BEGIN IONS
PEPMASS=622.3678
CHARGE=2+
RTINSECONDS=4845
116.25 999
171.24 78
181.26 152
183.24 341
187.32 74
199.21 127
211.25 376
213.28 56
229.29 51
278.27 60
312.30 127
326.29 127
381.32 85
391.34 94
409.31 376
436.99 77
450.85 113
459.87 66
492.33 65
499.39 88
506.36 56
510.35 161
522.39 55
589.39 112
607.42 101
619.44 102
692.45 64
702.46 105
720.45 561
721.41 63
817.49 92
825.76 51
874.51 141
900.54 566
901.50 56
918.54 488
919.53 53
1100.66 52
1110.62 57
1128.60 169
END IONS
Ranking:
  TPLPTPLPTPLP, 0.98
Modified residues: none
Calculated monoisotopic mass: 1242.7224 Da
Share of listed intensity explained: 83%
Bonds covered: 10 of 11
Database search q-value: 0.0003
Annotation:
116.25  y1
229.29  y2
326.29  y3
199.21  b2
312.30  b3
409.31  b4
510.35  b5
607.42  b6
720.45  b7
817.49  b8
918.54  b9
1128.60  b11
211.25  y2-H2O
506.36  y5-H2O
619.44  y6-H2O
181.26  b2-H2O
391.34  b4-H2O
492.33  b5-H2O
589.39  b6-H2O
702.46  b7-H2O
900.54  b9-H2O
1110.62  b11-H2O
171.24  a2
381.32  a4
692.45  a7
1100.66  a11
721.41  b7 isotope
901.50  b9-H2O isotope
919.53  b9 isotope

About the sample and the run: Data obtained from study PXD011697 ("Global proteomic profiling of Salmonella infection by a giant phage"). The sample derives from Salmonella phage SPN3US. Sample conditions: material: cells; medium: M9CA medium with glucose. The protein sample was treated with trypsin for digestion. Spectra from Orbitrap Fusion Lumos. Fragments were measured at unit resolution, so match them within 0.5 m/z.